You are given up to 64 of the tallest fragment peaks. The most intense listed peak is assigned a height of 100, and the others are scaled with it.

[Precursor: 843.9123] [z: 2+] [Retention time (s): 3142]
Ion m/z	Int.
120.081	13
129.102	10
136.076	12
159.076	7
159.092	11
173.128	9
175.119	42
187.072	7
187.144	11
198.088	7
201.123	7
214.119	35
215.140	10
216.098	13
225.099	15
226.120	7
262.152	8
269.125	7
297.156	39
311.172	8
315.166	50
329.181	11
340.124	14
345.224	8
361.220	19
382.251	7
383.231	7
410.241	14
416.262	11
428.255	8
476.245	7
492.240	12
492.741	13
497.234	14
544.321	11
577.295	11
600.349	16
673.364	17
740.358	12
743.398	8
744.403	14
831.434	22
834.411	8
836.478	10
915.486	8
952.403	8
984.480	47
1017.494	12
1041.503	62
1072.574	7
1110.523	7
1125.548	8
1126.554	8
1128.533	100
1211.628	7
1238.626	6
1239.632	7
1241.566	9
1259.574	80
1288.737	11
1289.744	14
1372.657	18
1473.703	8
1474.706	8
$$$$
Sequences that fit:
#1 VNTLMSGPFYTDVSR: 99%
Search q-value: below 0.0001
Protein's organism: Frankia alni
Observed mass: 1685.810 Da
What each peak is: Imm-F (120.081); Imm-Y (136.076); y1 (175.119); internal-TL-CO (187.144); internal-NT-H2O (198.088); b2 (214.119); internal-TL (215.140); internal-NT (216.098); y2 (262.152); b3-H2O (297.156); internal-NTL-H2O (311.172); b3 (315.166); internal-NTL (329.181); y3 (361.220); b4-H2O (410.241); b4 (428.255); y4 (476.245); y8²⁺ (492.741); y5 (577.295); y6 (740.358); y8 (984.480); y9 (1041.503); b10 (1110.523); y10 (1128.533); y11-H2O (1241.566); y11 (1259.574); y12 (1372.657); y13 (1473.703); y13 M+1 (1474.706)

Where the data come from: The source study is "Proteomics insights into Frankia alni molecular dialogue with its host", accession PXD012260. Sample from Frankia alni ACN14a. Proteomic profiling of the nitrogen-fixing actinobacterium Frankia alni ACN14a to define proteins involved in its molecular dialogue with its actinorhizal plant host. Sample details: strain: ACN14a. enzyme=trypsin. MS/MS acquired on Q Exactive.